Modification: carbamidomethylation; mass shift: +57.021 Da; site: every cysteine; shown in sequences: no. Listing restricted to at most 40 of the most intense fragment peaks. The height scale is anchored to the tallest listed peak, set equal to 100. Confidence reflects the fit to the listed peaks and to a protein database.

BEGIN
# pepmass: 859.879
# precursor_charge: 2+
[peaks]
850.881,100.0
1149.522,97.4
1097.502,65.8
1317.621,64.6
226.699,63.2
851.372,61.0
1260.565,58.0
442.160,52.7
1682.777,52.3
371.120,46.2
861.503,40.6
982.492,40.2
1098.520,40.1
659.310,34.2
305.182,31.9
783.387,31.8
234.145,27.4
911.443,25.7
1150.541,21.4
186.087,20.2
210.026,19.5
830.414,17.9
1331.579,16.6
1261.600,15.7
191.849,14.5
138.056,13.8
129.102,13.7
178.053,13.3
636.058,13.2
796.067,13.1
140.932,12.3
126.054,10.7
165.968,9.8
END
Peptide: QGSDAYDAQTYDVASK (confidence 99%)
Mods: none
Chemical formula: C72H107N19O30
Calculated monoisotopic mass: 1717.7431 Da
Matched intensity: 50%
Bonds covered: 8 of 15
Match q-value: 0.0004
Labelled peaks: 129.102: y1-H2O, 186.087: b2, 234.145: y2, 305.182: y3, 371.120: b4-NH3, 442.160: b5-NH3, 783.387: y7, 850.881: precursor-H2O(2+), 851.372: precursor-NH3(2+), 911.443: y8, 982.492: y9, 1097.502: y10, 1260.565: y11

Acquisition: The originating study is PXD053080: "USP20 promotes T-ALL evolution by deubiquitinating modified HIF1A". Species sampled: Homo sapiens. Experimental condition: material: cell lysate immunoprecipitate; genotype: USP20-Flag overexpression; treatment: control IgG pull-down. Proteolysis was carried out with trypsin. For these measurements the instrument was Orbitrap Exploris 480. Multiply charged fragments may be listed at their singly charged m/z, since the data were charge-deconvoluted.